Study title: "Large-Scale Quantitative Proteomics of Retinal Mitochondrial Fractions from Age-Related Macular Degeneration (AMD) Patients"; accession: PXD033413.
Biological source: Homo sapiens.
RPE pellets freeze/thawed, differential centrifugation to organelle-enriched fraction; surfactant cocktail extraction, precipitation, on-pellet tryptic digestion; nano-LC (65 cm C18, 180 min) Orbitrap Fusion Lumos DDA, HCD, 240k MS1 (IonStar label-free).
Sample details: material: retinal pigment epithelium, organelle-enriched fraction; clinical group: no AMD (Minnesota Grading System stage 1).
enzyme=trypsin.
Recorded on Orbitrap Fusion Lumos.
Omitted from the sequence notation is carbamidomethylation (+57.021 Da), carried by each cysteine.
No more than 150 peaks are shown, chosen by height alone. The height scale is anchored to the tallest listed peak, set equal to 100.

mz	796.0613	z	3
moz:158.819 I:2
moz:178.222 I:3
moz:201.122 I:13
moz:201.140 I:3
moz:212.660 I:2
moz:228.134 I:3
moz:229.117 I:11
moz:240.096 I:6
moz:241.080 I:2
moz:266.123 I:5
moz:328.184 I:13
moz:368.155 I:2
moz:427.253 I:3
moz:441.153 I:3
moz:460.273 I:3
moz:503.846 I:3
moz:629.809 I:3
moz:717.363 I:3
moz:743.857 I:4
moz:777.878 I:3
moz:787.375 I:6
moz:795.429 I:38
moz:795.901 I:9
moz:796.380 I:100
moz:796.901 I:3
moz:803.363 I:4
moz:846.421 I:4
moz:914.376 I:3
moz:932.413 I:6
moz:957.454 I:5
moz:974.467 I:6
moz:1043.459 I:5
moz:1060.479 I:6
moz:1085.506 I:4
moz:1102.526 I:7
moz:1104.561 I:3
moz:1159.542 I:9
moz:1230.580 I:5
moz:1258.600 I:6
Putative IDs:
1) LKEAEESLQQQQQEQEEALK (confidence 0.90)
Mods: none | Formula: C99H164N28O40 | Calculated mass: 2385.1660 Da | Error: -1.6 ppm | Cleavages seen: 8 of 19 | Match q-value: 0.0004 | Protein match: GRIP1-associated protein 1 (GRIPAP1, Q4V328) | Location: 529-548 | Protein's organism: Homo sapiens | Measured neutral mass: 2385.162 Da | Order not fixed by the main ion series: L1-S7, Q15-E16, E17-K20
Peak annotations: y4 (460.27), y6 (717.36), y12^2+ (743.86), b7 (787.38), y7 (846.42), y8-NH3 (957.45), y8 (974.47), y9-NH3 (1085.51), y9 (1102.53), y10 (1230.58)